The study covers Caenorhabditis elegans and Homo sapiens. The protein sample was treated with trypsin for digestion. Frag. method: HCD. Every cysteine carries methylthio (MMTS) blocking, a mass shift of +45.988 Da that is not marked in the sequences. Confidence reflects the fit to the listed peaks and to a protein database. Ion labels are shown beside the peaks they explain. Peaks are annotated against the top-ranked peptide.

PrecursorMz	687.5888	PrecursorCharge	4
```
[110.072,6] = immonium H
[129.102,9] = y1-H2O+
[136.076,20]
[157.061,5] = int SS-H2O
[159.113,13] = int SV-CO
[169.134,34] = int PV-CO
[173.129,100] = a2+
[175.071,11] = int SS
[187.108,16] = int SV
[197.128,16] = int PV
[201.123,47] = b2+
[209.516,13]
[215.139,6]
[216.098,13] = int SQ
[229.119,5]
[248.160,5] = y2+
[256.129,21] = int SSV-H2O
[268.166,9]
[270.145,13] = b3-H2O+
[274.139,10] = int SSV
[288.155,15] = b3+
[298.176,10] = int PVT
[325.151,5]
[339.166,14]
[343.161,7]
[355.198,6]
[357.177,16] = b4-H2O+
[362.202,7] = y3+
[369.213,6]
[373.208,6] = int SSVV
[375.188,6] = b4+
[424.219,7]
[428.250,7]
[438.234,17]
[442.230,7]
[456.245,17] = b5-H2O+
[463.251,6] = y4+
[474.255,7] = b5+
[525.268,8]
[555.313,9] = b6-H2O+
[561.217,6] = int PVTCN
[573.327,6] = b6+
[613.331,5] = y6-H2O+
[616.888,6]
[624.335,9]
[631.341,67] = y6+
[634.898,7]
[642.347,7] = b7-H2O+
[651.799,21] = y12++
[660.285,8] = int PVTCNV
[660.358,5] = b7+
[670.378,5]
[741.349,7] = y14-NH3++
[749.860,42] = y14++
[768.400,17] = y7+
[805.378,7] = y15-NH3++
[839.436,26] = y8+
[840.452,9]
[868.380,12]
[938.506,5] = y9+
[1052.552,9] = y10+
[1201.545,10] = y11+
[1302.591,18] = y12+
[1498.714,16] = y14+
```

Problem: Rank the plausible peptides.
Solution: SLSSVVSVTSSSQPVTCNVAHPATNTK (99%)

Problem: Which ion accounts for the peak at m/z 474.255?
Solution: The peak at m/z 474.255 belongs to b5+, i.e. the first 5 residues (SLSSV), charge 1+.

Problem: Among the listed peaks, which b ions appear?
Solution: b2, b3, b4, b5, b6 and b7.

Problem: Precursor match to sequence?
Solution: The deviation from the calculated m/z of 687.5889 is -0.2 ppm.

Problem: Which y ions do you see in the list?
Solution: y2, y3, y4, y6, y7, y8, y9, y10, y11, y12 and y14.